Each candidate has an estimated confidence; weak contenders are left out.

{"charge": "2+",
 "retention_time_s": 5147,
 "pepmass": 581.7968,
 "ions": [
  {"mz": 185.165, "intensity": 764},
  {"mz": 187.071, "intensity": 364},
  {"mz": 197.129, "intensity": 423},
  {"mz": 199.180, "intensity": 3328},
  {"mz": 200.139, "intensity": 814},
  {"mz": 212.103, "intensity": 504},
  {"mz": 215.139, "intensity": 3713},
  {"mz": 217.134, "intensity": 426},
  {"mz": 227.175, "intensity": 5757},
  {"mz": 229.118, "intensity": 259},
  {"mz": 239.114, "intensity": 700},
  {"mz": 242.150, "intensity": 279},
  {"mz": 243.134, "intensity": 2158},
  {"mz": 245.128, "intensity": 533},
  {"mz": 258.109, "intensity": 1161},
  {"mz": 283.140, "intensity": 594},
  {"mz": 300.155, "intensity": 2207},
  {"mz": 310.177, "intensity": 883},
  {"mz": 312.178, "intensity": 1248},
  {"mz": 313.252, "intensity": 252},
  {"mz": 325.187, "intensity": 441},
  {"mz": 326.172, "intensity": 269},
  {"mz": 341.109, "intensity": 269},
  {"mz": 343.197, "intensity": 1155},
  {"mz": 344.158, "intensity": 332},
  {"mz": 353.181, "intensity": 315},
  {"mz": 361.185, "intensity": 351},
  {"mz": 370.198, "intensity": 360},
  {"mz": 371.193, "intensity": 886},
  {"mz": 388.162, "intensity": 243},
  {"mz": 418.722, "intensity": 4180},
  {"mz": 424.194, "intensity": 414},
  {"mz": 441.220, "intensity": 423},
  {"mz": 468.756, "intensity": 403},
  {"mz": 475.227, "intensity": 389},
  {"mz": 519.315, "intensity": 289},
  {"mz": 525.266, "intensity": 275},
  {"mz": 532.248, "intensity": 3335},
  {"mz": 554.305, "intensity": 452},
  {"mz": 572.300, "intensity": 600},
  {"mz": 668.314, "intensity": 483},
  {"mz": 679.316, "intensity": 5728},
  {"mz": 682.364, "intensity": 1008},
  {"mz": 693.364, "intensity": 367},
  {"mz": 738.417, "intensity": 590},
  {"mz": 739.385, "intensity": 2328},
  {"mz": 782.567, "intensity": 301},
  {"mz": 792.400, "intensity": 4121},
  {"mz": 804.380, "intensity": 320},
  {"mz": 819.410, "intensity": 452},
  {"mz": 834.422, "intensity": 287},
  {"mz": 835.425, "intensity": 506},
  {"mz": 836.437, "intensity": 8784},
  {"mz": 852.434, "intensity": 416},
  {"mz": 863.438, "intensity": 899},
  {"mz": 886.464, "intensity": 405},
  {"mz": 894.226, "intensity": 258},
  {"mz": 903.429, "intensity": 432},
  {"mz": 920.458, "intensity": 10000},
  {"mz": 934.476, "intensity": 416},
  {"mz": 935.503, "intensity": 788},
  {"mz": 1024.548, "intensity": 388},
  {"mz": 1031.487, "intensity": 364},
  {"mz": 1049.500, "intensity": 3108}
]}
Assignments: EG internal 187.07 | a2 215.14 | GAL internal 242.15 | b2 243.13 | EGA internal 258.11 | b3 300.16 | a4 343.20 | y3-17 344.16 | b4-18 353.18 | y3 361.19 | b4 371.19 | y4 475.23 | y5 532.25 | y6 679.32 | y7 792.40 | y8 863.44 | y9-17 903.43 | y9 920.46 | y10-18 1031.49 | y10 1049.50
Leading candidate: IEGALFGNGER
Chance of being right: 99%
Close rivals: none
Modified residues: none | Chemical formula: C50H79N15O17 | Theoretical neutral mass: 1161.5778 Da | Backbone bonds with an ion: 8 of 10 | Species: Chlorobaculum tepidum | Neutral mass: 1161.579 Da

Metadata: Origin (species): Chlorobaculum tepidum TLS. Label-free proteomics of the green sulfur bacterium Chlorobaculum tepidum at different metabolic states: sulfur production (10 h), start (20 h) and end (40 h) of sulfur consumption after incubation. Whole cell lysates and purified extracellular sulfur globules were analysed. Sample details: material: whole cell lysate; time: 40 hours post incubation. The peptides result from digestion with trypsin. Precursors were fragmented using HCD.